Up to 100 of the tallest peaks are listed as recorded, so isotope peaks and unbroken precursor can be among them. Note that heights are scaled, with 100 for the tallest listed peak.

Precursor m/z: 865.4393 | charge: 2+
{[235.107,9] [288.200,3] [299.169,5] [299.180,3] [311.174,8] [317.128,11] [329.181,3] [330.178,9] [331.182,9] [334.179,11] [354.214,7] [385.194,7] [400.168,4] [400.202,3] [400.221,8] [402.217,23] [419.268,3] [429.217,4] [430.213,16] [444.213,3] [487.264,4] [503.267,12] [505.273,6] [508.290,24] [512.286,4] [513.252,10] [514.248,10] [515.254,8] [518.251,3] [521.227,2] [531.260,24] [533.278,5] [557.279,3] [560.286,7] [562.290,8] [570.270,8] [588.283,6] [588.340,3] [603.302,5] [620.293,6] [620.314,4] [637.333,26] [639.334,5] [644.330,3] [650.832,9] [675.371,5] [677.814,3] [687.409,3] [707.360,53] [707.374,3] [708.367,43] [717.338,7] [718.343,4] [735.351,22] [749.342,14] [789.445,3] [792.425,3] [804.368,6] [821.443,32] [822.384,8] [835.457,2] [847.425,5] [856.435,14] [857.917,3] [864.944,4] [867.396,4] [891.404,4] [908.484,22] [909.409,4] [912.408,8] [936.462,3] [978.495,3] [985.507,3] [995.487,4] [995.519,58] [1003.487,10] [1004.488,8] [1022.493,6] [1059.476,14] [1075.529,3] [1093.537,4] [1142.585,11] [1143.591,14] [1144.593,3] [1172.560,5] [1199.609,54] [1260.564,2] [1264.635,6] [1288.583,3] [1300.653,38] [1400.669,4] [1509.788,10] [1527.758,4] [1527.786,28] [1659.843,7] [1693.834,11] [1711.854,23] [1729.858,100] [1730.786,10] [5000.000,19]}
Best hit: AMGGLTGFSSLAEGYLR (confident, 99%)
PTMs: none | Intensity explained: 69% | Neutral mass: 1728.864 Da
Peaks accounted for: p at 1729.858 | y9 at 995.519 | y11 at 1199.609 | a8 at 707.360 | a8 M+1 at 708.367 | y12 at 1300.653 | y7 at 821.443 | y15 at 1527.786 | y5 at 637.333 | y4 at 508.290 | b6 at 531.260 | a5 at 402.217 | y8 at 908.484 | b8 at 735.351 | b5 at 430.213 | p-H2O(2+) at 856.435 | y10 M+1 at 1143.591 | a6 at 503.267 | b4 at 317.128 | y10 at 1142.585 | internal GYL at 334.179 | b6-H2O at 513.252 | y15-H2O at 1509.788 | y12(2+) at 650.832 | internal FS at 235.107 | b7-H2O at 570.270 | b9 at 822.384 | a7 at 560.286 | b8-H2O at 717.338 | b9-H2O at 804.368 | b11 at 1022.493 | b7 at 588.283 | b10 at 909.409 | b8-H2O M+1 at 718.343 | b12 at 1093.537 | b10-H2O at 891.404 | y10 M+2 at 1144.593 | internal GGLT at 329.181 | y2 at 288.200 | y13(2+) at 707.374 | y9-NH3 at 978.495 | b12-H2O at 1075.529

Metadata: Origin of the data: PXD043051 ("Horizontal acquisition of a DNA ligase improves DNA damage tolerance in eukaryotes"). The material is from Adineta vaga. The sample: material: whole animal soluble protein extract. Proteolytic enzyme: trypsin. Mass spectrometer used: timsTOF Pro.